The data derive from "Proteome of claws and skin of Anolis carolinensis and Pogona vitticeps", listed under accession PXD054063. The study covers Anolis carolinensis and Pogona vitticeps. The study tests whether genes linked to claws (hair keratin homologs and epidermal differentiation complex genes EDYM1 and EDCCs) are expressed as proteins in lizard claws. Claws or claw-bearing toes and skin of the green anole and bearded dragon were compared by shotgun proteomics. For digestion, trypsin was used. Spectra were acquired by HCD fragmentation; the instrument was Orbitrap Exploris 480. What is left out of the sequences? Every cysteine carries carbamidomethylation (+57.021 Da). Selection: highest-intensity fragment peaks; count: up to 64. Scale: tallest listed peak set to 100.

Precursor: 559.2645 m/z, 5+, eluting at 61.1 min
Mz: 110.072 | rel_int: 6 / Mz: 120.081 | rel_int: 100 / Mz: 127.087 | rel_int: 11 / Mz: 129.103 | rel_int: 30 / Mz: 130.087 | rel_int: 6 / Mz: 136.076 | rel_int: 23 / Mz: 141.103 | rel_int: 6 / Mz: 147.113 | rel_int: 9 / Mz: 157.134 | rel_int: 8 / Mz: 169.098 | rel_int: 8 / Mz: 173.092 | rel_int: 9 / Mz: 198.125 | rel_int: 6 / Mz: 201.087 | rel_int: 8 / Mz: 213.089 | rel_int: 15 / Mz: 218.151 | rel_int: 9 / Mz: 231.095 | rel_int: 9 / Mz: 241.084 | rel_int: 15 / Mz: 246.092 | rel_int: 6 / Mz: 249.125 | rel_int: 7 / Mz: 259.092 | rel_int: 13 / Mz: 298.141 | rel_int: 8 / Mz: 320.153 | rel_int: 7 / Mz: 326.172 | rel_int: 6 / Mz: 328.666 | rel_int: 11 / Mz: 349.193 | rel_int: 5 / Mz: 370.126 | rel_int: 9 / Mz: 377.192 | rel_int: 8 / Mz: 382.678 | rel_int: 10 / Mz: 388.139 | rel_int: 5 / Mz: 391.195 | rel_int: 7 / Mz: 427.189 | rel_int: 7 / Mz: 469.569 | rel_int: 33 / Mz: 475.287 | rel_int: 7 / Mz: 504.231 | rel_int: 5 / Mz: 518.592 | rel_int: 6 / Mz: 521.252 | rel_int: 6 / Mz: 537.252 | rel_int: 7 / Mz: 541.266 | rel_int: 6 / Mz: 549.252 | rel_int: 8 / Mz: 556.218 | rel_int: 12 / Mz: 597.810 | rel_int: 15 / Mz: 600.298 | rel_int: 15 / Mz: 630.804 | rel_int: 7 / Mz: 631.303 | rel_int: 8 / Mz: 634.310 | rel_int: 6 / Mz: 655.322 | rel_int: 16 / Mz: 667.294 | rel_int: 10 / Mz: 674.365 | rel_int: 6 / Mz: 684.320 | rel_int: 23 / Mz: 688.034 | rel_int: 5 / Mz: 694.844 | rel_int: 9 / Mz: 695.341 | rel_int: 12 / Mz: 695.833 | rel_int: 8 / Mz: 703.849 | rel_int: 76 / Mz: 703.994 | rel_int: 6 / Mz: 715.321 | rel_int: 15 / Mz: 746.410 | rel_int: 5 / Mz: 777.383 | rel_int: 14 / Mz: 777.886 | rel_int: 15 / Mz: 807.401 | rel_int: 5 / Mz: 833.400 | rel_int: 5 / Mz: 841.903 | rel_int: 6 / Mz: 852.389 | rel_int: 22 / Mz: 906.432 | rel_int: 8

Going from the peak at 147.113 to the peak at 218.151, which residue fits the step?
Observed 71.038, residue mass 71.037, matched to alanine (A).

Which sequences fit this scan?
1. YKMNFPAEEEFPDLTKHN(+0.98)NHMAK, probability 0.85
2. YKMNFPAEEEFPDLTKHNN(+0.98)HMAK, probability 0.10
Too few site-determining ions to place the modification firmly.

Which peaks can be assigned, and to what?
147.113 = y1 +K; 218.151 = y2 +A; 349.193 = y3 +M; 600.298 = y5 +NH; 715.321 = y6 +N(+0.98); 852.389 = y7 +H; 541.266 = y9 2+ +TK; 597.810 = y10 2+ +L; 655.322 = y11 2+ +D; 703.849 = y12 2+ +P; 469.569 = y12 3+; 777.383 = y13 2+ +F; 518.592 = y13 3+; 841.903 = y14 2+ +E; 906.432 = y15 2+ +E; 537.252 = b4; 684.320 = b5 +F; 391.195 = b6 2+ +P; 129.103 = y1-H2O; 130.087 = y1-NH3; 694.844 = y12-H2O 2+; 695.341 = y12-NH3 2+; 833.400 = y14-NH3 2+; 667.294 = b5-NH3; 382.678 = b6-NH3 2+; 141.103 = internal PA-CO; 169.098 = internal PA; 173.092 = internal AE-CO; 201.087 = internal AE; 213.089 = internal PD; 241.084 = internal EE-H2O; 246.092 = internal MN; 259.092 = internal EE; 298.141 = internal PAE; 326.172 = internal PDL; 370.126 = internal EEE-H2O; 388.139 = internal EEE; 110.072 = imm(H); 120.081 = imm(F); 136.076 = imm(Y); 777.886 = y13 2+ 13C